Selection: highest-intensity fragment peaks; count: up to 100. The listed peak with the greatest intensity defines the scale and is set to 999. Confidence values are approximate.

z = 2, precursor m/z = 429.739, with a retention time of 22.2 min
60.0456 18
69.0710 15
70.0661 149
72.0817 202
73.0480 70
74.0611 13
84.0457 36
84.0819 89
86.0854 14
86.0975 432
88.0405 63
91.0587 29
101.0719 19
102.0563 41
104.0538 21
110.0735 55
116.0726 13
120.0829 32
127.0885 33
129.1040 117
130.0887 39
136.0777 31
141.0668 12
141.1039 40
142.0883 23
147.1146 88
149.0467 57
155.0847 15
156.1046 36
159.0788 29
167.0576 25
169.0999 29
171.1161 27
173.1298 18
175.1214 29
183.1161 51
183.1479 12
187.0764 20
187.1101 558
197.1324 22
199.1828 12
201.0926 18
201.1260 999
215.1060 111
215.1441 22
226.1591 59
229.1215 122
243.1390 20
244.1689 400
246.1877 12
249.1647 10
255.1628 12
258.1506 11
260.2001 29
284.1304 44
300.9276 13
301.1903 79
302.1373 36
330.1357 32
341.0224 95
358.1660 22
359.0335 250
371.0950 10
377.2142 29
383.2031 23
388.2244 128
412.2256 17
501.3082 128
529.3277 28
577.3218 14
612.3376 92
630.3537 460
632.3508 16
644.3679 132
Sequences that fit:
* DIEISGPK: confident, 99%
Mods: none
Elemental formula: C37H63N9O14
Monoisotopic mass: 857.4494 Da
Bond coverage: 6 of 7
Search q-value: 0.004
Protein: Neuroblast differentiation-associated protein AHNAK (AHNAK, Q09666)
Location: 4344-4351
Neutral mass: 857.463 Da
Termini: one end was not made by the enzyme
Order taken from the database: D1-I2
Annotation: 60.0456 Imm-S, 70.0661 Imm-P, 84.0457 Imm-E-H2O, 84.0819 Imm-K-NH3, 86.0975 Imm-L/I, 88.0405 a1, 102.0563 Imm-E, 127.0885 internal GP-CO, 129.1040 y1-H2O, 130.0887 y1-NH3, 147.1146 y1, 155.0847 internal GP, 201.1260 a2, 215.1441 internal IE-CO, 226.1591 y2-H2O, 229.1215 b2, 243.1390 internal IE, 244.1689 y2, 258.1506 internal ISG, 301.1903 y3, 358.1660 b3, 388.2244 y4, 501.3082 y5, 612.3376 y6-H2O, 630.3537 y6

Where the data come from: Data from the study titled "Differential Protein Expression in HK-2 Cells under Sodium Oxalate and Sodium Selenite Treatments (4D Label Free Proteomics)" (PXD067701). organism=Homo sapiens. Sample conditions: strain: HK-2; material: cells; treatment: sodium oxalate. Proteins were digested with trypsin. Fragmentation by HCD; spectra measured on Q Exactive.